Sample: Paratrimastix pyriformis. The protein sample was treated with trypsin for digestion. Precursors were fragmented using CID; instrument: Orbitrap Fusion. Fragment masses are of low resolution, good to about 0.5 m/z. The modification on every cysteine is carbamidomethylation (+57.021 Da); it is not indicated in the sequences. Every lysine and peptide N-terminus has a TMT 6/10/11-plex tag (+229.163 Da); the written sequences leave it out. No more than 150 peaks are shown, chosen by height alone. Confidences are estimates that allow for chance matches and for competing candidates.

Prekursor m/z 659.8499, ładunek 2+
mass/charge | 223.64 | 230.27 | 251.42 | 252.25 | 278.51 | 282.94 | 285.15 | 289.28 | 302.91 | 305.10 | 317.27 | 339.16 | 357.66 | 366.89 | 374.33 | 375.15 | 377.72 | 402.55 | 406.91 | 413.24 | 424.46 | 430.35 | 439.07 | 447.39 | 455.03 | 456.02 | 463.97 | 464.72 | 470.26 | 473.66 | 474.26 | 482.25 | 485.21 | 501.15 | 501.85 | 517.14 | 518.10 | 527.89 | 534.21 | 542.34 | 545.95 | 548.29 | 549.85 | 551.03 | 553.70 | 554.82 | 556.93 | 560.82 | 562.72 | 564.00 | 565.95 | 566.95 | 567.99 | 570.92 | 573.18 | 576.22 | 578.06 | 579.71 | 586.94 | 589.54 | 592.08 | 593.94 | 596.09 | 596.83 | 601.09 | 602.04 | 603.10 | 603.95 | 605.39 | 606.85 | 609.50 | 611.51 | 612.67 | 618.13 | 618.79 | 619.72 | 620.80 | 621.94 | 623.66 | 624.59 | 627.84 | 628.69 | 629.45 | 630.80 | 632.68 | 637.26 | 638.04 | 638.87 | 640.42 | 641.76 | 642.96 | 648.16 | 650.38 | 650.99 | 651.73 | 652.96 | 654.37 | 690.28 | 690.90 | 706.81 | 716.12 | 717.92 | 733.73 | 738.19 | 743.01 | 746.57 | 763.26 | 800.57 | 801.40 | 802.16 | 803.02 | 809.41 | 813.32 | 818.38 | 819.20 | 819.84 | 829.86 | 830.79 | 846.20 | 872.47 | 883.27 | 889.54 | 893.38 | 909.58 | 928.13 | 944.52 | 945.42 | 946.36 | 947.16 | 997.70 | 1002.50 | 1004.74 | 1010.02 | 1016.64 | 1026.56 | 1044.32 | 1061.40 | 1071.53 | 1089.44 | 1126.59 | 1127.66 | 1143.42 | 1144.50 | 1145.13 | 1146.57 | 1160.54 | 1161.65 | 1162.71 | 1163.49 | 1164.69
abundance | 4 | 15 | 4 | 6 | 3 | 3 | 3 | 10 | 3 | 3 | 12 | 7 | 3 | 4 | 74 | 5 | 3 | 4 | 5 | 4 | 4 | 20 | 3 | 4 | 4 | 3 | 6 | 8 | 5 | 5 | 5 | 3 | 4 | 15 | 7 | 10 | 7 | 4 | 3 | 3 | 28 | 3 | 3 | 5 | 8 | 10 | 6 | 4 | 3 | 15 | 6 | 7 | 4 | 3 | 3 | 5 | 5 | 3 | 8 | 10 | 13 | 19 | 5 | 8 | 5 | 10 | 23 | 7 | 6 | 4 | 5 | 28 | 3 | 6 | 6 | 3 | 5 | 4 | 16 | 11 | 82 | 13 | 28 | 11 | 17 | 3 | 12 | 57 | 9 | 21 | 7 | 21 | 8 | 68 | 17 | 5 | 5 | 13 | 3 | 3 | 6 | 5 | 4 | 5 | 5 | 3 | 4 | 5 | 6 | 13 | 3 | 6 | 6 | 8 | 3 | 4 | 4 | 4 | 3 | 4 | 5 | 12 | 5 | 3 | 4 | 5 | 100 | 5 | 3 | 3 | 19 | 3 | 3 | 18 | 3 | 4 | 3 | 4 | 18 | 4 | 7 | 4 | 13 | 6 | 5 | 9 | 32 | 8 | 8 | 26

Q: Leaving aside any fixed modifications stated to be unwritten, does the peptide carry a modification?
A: No modification to report.

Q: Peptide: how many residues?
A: It has 10 residues.

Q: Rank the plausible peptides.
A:
- SIAQSNDAQR - 99%

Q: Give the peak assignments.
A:
- y3, 374.33
- y5, 603.10
- y6, 690.28
- y7, 818.38
- y8, 889.54
- y9, 1002.50
- b1, 317.27
- b2, 430.35
- b3, 501.15
- b4, 629.45
- b7, 945.42
- b8, 1016.64
- b9, 1144.50
- b4-18, 611.51
- b9-18, 1126.59
- a1, 289.28
- precursor-18(2+), 650.99
- y3 13C, 375.15
- y5 13C, 603.95
- b4-18 13C, 612.67
- y7 13C, 819.20
- b7 13C, 946.36

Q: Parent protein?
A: Carboxy-terminal kinesin 2 (PAPYR_1729, A0ABQ8UR52), residues 774 to 783.